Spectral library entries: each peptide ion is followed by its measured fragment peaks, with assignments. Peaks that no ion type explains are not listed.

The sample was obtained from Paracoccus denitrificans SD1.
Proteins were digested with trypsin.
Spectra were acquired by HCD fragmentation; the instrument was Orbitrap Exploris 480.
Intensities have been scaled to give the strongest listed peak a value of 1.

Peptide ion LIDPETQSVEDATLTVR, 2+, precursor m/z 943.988
175.119 0.135 y1
199.107 0.103 PE-CO internal
199.180 0.400 a2
213.087 0.107 DP internal
227.102 0.261 PE internal
227.175 0.169 b2
230.113 0.059 TQ internal
274.187 0.070 y2
310.139 0.081 PET-H2O internal
328.150 0.174 PET internal
342.130 0.186 DPE internal
342.202 0.259 b3
375.235 0.196 y3
443.178 0.129 DPET internal
456.209 0.133 PETQ internal
488.319 0.104 y4
589.368 0.120 y5
651.334 0.069 b6-H2O
660.409 0.240 y6
669.345 0.067 b6
764.386 0.313 y14-H2O^2+
773.391 1.000 y14^2+
775.431 0.248 y7
797.407 0.067 b7
821.903 0.069 y15-H2O^2+
830.906 0.125 y15^2+
904.473 0.695 y8
1003.542 0.373 y9
1090.573 0.950 y10
1200.631 0.067 y11-H2O
1201.610 0.101 y11-NH3
1218.631 0.459 y11
1319.680 0.581 y12
1448.722 0.130 y13
1545.774 0.478 y14
1660.804 0.287 y15
Estimated confidence: 99%